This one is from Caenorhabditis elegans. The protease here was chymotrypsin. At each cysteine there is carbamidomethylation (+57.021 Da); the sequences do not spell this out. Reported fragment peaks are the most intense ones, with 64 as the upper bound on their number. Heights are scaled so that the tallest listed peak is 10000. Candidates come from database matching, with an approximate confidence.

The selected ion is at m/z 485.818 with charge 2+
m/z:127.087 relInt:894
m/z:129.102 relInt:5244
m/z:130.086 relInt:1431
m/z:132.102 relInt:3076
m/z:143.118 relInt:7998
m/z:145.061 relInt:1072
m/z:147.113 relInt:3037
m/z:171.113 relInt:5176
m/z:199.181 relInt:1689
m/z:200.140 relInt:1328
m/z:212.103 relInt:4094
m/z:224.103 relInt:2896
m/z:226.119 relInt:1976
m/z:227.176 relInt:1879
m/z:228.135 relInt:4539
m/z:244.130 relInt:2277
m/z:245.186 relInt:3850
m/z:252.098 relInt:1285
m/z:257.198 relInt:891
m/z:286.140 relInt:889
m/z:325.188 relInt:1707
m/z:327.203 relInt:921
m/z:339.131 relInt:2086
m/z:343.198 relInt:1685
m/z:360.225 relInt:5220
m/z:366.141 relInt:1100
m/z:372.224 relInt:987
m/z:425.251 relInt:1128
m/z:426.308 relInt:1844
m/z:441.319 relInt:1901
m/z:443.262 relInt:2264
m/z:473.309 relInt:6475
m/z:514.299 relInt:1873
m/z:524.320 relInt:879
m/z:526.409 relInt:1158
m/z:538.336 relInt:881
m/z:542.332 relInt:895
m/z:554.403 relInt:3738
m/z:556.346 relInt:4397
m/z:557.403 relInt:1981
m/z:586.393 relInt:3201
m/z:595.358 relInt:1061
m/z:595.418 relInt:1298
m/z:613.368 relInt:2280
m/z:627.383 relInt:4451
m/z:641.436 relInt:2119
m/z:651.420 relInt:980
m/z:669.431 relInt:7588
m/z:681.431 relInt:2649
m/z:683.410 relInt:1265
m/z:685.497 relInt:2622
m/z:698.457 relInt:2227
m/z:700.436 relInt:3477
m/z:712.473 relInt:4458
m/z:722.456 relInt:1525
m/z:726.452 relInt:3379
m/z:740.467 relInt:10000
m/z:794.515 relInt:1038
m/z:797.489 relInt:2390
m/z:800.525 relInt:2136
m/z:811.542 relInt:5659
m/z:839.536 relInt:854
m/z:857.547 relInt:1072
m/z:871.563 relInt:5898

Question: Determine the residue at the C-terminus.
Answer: That is leucine or isoleucine (L/I).

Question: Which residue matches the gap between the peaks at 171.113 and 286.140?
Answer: The gap amounts to 115.027; the matching residue is aspartate (D) at residue mass 115.027.

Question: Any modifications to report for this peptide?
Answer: No, none.

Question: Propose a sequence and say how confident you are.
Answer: VADKKALLL
Chance of being right: 0.99

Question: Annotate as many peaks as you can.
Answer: 132.102 y1; 143.118 a2; 171.113 b2; 227.176 y2-H2O; 245.186 y2; 286.140 b3; 372.224 int DKK; 426.308 int KALL; 441.319 int KKAL; 443.262 int ADKK; 524.320 b5-H2O; 542.332 b5; 557.403 y5; 595.358 b6-H2O; 613.368 b6; 685.497 y6; 698.457 a7; 726.452 b7; 800.525 y7; 811.542 a8; 839.536 b8; 871.563 y8

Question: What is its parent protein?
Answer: Large ribosomal subunit protein uL18 (rpl-5, P49405), residues 278 to 286.